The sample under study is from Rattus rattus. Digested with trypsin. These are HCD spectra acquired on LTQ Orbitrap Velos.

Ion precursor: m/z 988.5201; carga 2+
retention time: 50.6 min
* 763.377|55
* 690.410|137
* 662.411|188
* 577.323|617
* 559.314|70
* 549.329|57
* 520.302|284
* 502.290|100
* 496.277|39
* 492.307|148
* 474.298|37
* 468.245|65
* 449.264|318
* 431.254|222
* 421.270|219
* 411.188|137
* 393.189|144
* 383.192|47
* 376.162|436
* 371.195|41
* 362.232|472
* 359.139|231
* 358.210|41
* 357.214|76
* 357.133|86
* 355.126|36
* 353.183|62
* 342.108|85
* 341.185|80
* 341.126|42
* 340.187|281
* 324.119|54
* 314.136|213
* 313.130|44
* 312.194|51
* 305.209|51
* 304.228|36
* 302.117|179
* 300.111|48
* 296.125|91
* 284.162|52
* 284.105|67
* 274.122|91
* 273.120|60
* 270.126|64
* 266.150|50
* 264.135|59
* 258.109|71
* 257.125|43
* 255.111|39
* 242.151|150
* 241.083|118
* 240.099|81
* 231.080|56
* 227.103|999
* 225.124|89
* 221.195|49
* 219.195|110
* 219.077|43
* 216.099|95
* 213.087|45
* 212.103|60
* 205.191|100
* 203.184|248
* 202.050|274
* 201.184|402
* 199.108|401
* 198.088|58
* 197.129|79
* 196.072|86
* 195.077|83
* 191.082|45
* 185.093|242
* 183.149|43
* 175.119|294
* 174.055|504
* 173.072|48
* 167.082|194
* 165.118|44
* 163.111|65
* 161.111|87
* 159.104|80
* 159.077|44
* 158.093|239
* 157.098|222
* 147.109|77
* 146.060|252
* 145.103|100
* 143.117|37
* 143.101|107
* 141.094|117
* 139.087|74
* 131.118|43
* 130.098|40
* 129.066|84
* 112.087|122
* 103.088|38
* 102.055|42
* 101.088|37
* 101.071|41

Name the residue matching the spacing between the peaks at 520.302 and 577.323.
The observed gap, 57.021, agrees with the residue mass of glycine (G), 57.021.

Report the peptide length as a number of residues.
15 residues long.

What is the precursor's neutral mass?
First m/z − 1.00728, then × 2: 1975.026 Da.

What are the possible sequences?
[iTRAQ8plex]-GSAGLLPSPELQEW[Dioxidation]R (strong)

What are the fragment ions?
immonium Q = 101.071 | immonium E = 102.055 | immonium R-NH3 = 112.087 | y1-NH3 = 158.093 | y1 = 175.119 | internal SAG-H2O = 198.088 | internal SAG = 216.099 | internal AGL = 242.151 | internal SPE-H2O = 296.125 | tag ion = 305.209 | internal SPE = 314.136 | internal PEL = 340.187 | internal PEL isotope = 341.185 | internal ELQ-H2O = 353.183 | b1 = 362.232 | internal ELQ = 371.195 | y2-NH3 = 376.162 | y2 = 393.189 | internal PSPE = 411.188 | a2 = 421.270 | b2-H2O = 431.254 | b2 = 449.264 | internal PELQ = 468.245 | a3 = 492.307 | b3-H2O = 502.290 | b3 = 520.302 | a4 = 549.329 | b4-H2O = 559.314 | b4 = 577.323 | a5 = 662.411 | b5 = 690.410 | y5 = 763.377

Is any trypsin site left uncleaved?
Count: 0.